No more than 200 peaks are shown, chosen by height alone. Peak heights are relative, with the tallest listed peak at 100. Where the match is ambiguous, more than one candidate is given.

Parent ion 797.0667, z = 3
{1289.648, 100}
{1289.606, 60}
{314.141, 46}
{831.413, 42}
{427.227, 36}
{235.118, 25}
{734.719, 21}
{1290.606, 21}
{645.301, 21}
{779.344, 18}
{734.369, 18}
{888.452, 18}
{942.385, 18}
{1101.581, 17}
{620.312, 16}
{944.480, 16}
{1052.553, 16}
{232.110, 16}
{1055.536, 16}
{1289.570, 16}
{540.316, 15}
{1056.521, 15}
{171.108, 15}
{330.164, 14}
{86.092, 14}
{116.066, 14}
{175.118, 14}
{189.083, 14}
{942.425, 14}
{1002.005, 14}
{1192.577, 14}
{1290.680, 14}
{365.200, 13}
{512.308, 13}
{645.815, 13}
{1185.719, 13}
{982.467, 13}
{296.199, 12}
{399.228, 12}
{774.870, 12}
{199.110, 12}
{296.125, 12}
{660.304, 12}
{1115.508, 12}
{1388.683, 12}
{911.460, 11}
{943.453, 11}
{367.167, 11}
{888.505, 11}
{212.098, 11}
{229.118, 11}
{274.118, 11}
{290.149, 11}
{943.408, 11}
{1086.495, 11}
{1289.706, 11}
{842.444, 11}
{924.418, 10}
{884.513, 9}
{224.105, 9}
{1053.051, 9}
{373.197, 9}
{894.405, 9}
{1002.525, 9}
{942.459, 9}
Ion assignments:
175.118	y1 +R
290.149	y2 +D
779.344	y6
942.385	y7 +Y
1289.606	y10 +PHL
645.301	y10 2+
1388.683	y11 +V
774.870	y12 2+ +C[+57.0215]
831.413	y13 2+ +L
944.480	y15 2+ +LI
1002.005	y16 2+ +D
734.369	y18 3+ +PT
189.083	b2 +ST
1290.606	y10 isotope
Candidate: STPTDLILC[+57.0215]VPHLYSC[+57.0215]LEDR - 0.90
Molecular formula: C103H165N27O34S2; Explained intensity: 27%; Protein's organism: Homo sapiens

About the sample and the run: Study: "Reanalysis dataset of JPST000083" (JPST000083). The sample originates from Homo sapiens. Sample conditions: strain: 414C2 induced pluripotent stem cell line; material: cells. Peptides were generated by digestion with trypsin. MS/MS acquired on TripleTOF 5600.